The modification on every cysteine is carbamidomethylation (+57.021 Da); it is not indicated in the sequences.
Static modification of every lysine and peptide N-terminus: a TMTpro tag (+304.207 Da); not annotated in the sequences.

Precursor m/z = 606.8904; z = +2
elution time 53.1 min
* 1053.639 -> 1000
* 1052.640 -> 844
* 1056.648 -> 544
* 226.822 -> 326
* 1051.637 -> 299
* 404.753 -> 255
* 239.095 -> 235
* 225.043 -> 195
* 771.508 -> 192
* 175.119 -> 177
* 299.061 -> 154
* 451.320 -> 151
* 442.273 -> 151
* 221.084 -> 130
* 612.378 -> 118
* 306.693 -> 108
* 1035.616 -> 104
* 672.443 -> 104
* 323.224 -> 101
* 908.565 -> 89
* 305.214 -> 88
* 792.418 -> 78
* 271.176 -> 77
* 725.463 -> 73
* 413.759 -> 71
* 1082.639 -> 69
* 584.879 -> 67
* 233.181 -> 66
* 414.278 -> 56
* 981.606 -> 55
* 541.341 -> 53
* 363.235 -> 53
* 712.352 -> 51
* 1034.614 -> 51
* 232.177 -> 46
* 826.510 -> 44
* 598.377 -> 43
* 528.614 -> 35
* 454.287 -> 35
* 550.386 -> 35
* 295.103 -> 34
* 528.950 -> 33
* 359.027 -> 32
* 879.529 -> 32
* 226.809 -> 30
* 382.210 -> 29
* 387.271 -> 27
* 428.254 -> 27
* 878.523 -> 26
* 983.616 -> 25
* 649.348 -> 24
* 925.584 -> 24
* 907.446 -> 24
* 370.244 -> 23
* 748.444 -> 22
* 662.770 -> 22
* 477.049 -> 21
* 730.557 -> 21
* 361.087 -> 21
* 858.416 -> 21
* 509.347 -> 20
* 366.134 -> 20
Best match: HVAITVLR (65%); HVALTVLR (35%)
Peaks accounted for, assuming the first:
175.12  y1
387.27  y3
672.44  y6
771.51  y7
442.27  b1
541.34  b2
612.38  b3
725.46  b4
363.24  b4²⁺
826.51  b5
413.76  b5²⁺
925.58  b6
271.18  y2-NH3
370.24  y3-NH3
404.75  b5-H2O²⁺
454.29  b6-H2O²⁺
414.28  a1
598.38  parent-NH3²⁺
305.21  tag ion

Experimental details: The digest was prepared with trypsin. Acquisition was done on Orbitrap Fusion Lumos.